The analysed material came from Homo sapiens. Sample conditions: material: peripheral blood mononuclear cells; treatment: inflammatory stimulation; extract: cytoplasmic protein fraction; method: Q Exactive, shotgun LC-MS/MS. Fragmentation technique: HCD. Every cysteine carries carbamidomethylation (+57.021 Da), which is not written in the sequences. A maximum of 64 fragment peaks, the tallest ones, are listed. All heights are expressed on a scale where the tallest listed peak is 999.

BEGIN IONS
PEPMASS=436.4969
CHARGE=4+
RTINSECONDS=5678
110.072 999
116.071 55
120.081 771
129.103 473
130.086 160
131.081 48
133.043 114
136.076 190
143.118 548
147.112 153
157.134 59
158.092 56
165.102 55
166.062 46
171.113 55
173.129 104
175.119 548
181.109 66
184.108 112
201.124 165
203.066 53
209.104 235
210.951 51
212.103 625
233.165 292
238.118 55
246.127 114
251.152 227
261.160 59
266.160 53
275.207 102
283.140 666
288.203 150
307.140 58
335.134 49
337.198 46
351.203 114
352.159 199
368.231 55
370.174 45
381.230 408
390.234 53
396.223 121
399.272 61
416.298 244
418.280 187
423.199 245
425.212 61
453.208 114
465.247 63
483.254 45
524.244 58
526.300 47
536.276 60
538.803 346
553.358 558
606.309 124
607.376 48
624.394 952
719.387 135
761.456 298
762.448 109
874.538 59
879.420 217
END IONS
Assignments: {"imm H": 110.072, "y1-NH3": 158.092, "internal-LS-CO": 173.129, "y1": 175.119, "internal-HA-CO": 181.109, "a2": 184.108, "internal-LS": 201.124, "internal-SD": 203.066, "internal-HA": 209.104, "b2": 212.103, "internal-LH": 251.152, "internal-HK": 266.160, "b3": 283.140, "y2": 288.203, "internal-AHK": 337.198, "a4": 368.231, "y6++": 381.230, "b4": 396.223, "y3-NH3": 399.272, "y3": 416.298, "internal-SDLH": 453.208, "b5-H2O": 465.247, "b5": 483.254, "b6-H2O": 536.276, "y9++": 538.803, "y4": 553.358, "y5": 624.394, "b14-H2O++": 719.387, "y6": 761.456, "y7": 874.538}
Assignment: PNALSALSDLHAHKLR (confidence 0.99)
Chemical formula: C76H127N25O22; Monoisotopic mass: 1741.9588 Da; Explained intensity: 60%; Cleavages seen: 12 of 15; Order not fixed by the main ion series: P1-N2, A6-L7, S8-D9